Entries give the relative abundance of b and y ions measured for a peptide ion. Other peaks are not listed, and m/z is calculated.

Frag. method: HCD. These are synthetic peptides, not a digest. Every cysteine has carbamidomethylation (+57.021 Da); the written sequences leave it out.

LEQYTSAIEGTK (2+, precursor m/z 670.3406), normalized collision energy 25
147.113 | 71 y1+
243.134 | 726 b2+
248.160 | 30 y2+
305.182 | 202 y3+
371.193 | 646 b3+
403.716 | 61 y8++
434.225 | 262 y4+
485.248 | 10 y9++
534.256 | 141 b4+
547.309 | 202 y5+
549.277 | 494 y10++
613.799 | 91 y11++
618.346 | 232 y6+
635.304 | 81 b5+
705.378 | 575 y7+
722.336 | 20 b6+
793.373 | 40 b7+
806.425 | 928 y8+
906.457 | 20 b8+
969.489 | 999 y9+
1035.499 | 20 b9+
1097.547 | 706 y10+
1226.590 | 71 y11+

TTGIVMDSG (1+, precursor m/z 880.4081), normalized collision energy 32
163.071 | 90 y2+
203.103 | 350 b2+
260.124 | 889 b3+
278.098 | 250 y3+
373.208 | 999 b4+
409.139 | 150 y4+
472.277 | 330 b5+
508.207 | 60 y5+
603.317 | 70 b6+
718.344 | 70 b7+

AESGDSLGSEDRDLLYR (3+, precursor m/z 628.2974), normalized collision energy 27
175.119 | 10 y1+
201.087 | 280 b2+
288.119 | 30 b3+
418.243 | 20 y6++
475.756 | 20 y7++
564.350 | 20 y4+
583.794 | 20 y9++
612.304 | 240 y10++
668.846 | 80 y11++
712.362 | 180 y12++
769.876 | 80 y13++
798.387 | 190 y14++
841.903 | 999 y15++
906.424 | 30 y16++

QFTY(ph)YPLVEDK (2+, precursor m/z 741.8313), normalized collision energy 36
147.113 | 310 y1+
262.140 | 519 y2+
276.134 | 60 b2+
377.182 | 20 b3+
391.182 | 400 y3+
490.251 | 500 y4+
603.335 | 90 y5+
700.388 | 999 y6+
863.451 | 320 y7+
1106.481 | 90 y8+
1207.528 | 90 y9+

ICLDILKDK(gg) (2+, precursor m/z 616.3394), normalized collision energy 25
261.156 | 80 y1+
274.122 | 899 b2+
376.183 | 130 y2+
387.206 | 170 b3+
502.233 | 260 b4+
504.278 | 280 y3+
559.797 | 480 y8++
615.317 | 180 b5+
617.362 | 450 y4+
728.401 | 90 b6+
730.446 | 210 y5+
845.473 | 599 y6+
856.496 | 20 b7+
958.557 | 999 y7+
971.523 | 70 b8+
1118.587 | 120 y8+

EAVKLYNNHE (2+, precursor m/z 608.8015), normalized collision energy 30
148.060 | 40 y1+
201.087 | 799 b2+
285.119 | 460 y2+
300.155 | 220 b3+
399.162 | 150 y3+
428.250 | 110 b4+
459.227 | 639 y7++
508.762 | 430 y8++
513.205 | 270 y4+
535.275 | 400 b9++
541.334 | 260 b5+
544.280 | 420 y9++
676.269 | 819 y5+
704.398 | 80 b6+
789.353 | 999 y6+
818.441 | 60 b7+
917.448 | 559 y7+
932.484 | 140 b8+
1016.516 | 110 y8+

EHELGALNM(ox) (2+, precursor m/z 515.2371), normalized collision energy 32
166.053 | 859 y1+
267.109 | 350 b2+
280.096 | 470 y2+
393.180 | 60 y3+
396.151 | 460 b3+
464.217 | 50 y4+
509.235 | 170 b4+
566.257 | 220 b5+
634.323 | 20 y6+
637.294 | 999 b6+
750.378 | 350 b7+
864.421 | 100 b8+

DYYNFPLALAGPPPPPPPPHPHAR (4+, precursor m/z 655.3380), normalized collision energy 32
175.119 | 60 y1+
240.638 | 80 y4++
279.098 | 250 b2+
309.167 | 30 y5++
335.851 | 30 y9+++
357.693 | 40 y6++
368.202 | 100 y10+++
383.215 | 20 y3+
400.553 | 290 y11+++
406.220 | 260 y7++
432.904 | 320 y12+++
442.161 | 90 b3+
454.746 | 549 y8++
465.254 | 470 y13+++
480.268 | 330 y4+
503.272 | 919 y9++
551.799 | 999 y10++
556.204 | 80 b4+
600.325 | 929 y11++
617.327 | 50 y5+
639.360 | 30 y19+++
648.852 | 609 y12++
697.378 | 210 y13++
703.272 | 200 b5+
714.379 | 150 y6+
725.889 | 60 y14++
726.397 | 80 y21+++
761.407 | 30 y15++
800.325 | 20 b6+
811.432 | 250 y7+
817.949 | 20 y16++
853.468 | 40 y17++
908.485 | 390 y8+
913.409 | 40 b7+
958.536 | 30 y19++
984.446 | 130 b8+
1005.538 | 400 y9+
1097.530 | 30 b9+
1102.590 | 290 y10+
1168.567 | 20 b10+
1199.643 | 180 y11+
1225.589 | 40 b11+
1296.696 | 60 y12+
1450.770 | 10 y14+